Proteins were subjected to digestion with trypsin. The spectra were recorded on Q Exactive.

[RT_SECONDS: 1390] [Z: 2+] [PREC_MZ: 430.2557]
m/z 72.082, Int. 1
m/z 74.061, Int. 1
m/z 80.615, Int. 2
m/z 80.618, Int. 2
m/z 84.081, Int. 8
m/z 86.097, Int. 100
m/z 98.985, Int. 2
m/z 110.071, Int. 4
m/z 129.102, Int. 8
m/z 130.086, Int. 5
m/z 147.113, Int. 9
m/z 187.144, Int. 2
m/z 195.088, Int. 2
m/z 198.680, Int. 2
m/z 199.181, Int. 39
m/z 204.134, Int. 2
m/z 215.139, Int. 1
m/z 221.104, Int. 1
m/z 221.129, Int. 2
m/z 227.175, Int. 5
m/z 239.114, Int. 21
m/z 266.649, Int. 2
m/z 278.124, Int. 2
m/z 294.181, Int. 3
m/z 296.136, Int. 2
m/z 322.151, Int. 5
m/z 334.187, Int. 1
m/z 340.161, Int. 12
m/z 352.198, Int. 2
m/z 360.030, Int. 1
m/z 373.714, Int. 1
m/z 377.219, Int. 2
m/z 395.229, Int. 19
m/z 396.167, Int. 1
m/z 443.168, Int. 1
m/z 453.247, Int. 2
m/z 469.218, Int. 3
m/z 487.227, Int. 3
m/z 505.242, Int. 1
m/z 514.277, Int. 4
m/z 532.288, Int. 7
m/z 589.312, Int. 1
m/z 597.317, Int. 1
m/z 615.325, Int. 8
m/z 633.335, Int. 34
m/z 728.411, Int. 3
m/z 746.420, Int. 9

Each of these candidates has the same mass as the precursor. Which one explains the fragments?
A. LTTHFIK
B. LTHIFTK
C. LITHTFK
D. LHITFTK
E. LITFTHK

Option C. Matched b and y ions by option: 5 for A, 6 for B, 9 for C, 4 for D and 7 for E.

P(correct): 99%
Peak identities: 147.113 -> y1, 294.181 -> y2, 395.229 -> y3, 532.288 -> y4, 266.649 -> y4++, 633.335 -> y5, 746.420 -> y6, 373.714 -> y6++, 227.175 -> b2, 129.102 -> y1-H2O, 130.086 -> y1-NH3, 377.219 -> y3-H2O, 514.277 -> y4-H2O, 615.325 -> y5-H2O, 728.411 -> y6-H2O, 199.181 -> a2, 187.144 -> int IT-CO, 215.139 -> int IT, 221.104 -> int TH-H2O, 239.114 -> int TH, 322.151 -> int THT-H2O, 334.187 -> int ITH-H2O, 340.161 -> int THT, 352.198 -> int ITH, 453.247 -> int ITHT, 487.227 -> int THTF, 74.061 -> immonium T, 84.081 -> immonium K-NH3, 86.097 -> immonium L/I, 110.071 -> immonium H